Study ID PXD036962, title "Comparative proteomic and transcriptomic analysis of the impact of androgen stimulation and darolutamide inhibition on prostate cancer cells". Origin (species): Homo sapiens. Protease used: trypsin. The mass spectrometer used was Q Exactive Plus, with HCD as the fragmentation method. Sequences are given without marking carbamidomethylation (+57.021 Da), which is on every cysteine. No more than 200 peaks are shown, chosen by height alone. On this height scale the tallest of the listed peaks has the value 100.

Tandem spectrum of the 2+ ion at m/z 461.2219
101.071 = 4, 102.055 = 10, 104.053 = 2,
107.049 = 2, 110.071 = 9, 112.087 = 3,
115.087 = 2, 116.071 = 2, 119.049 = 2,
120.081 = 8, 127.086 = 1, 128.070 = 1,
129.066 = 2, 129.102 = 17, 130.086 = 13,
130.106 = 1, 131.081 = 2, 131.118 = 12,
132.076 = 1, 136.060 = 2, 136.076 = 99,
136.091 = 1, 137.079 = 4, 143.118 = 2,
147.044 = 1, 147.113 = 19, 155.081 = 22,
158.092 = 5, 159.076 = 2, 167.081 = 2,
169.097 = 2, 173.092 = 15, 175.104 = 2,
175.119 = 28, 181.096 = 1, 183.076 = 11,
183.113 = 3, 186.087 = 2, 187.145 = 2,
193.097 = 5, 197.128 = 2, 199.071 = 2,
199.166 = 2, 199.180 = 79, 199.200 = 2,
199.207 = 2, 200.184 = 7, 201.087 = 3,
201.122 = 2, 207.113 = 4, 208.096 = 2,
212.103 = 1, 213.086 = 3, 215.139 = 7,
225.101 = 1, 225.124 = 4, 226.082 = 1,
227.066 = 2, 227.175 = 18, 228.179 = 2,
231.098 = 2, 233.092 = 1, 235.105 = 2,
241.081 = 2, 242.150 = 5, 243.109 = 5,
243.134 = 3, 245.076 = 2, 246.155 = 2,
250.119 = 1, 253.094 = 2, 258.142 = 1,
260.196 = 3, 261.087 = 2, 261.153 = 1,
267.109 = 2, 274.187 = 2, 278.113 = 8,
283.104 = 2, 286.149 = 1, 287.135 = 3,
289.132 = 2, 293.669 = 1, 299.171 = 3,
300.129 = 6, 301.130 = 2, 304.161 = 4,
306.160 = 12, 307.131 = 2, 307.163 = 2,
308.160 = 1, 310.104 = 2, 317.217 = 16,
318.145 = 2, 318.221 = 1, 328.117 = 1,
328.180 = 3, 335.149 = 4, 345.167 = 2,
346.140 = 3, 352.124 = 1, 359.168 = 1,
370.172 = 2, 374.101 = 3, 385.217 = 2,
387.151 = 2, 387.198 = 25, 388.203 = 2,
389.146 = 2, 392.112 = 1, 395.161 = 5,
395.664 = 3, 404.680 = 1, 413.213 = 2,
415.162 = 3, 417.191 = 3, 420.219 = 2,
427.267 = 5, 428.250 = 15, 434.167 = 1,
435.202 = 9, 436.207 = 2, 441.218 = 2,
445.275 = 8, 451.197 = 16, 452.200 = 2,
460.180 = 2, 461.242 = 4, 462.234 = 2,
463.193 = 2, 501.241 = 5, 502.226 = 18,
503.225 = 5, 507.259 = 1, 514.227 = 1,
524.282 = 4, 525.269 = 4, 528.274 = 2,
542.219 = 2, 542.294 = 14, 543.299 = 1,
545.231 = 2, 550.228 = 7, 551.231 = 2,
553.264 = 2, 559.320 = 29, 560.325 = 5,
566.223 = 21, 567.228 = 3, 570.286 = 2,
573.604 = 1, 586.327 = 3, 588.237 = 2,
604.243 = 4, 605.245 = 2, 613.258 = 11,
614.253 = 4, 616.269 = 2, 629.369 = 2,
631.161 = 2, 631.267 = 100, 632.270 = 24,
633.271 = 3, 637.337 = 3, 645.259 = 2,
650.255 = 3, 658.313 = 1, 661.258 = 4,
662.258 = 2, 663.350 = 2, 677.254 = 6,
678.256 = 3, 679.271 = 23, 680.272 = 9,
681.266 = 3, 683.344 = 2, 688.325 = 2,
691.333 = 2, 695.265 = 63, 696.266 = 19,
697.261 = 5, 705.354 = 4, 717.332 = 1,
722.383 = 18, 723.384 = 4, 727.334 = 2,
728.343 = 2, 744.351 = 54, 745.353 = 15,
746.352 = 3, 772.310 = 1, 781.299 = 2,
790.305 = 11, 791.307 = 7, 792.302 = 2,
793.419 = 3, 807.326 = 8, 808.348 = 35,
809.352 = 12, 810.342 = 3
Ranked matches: {"ILEDM(ox)ER": "high, 99%"}
Modifications: oxidation on M5
Calculated mass: 920.4273 Da
Precursor mass error: +2.1 ppm
Explained intensity: 44%
Bond coverage: 6 of 6
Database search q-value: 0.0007
Protein: UDP-N-acetylhexosamine pyrophosphorylase-like protein 1 (UAP1L1, Q3KQV9)
Residues: 238-244
Taxon: Homo sapiens
Neutral mass: 920.429 Da
Peak labels:
  631.267 y5-CH4SO
  199.180 a2
  695.265 y5
  744.351 y6-CH4SO
  808.348 y6
  175.119 y1
  387.198 y3-CH4SO
  632.270 y5-CH4SO isotope
  566.223 y4
  696.266 y5 isotope
  502.226 y4-CH4SO
  227.175 b2
  451.197 y3
  745.353 y6-CH4SO isotope
  809.352 y6 isotope
  102.055 immonium E
  200.184 a2 isotope
  677.254 y5-H2O
  158.092 y1-NH3
  503.225 y4-CH4SO isotope
  304.161 y2
  633.271 y5-CH4SO 2nd isotope
  567.228 y4 isotope
  287.135 y2-NH3
  746.352 y6-CH4SO 2nd isotope
  678.256 y5-H2O isotope
  112.087 immonium R-NH3
  374.101 internal EDM(ox)-H2O
  388.203 y3-CH4SO isotope
  452.200 y3 isotope
  104.053 immonium M
  228.179 b2 isotope
  392.112 internal EDM(ox)
  286.149 y2-H2O
  404.680 y6++
  434.167 y3-NH3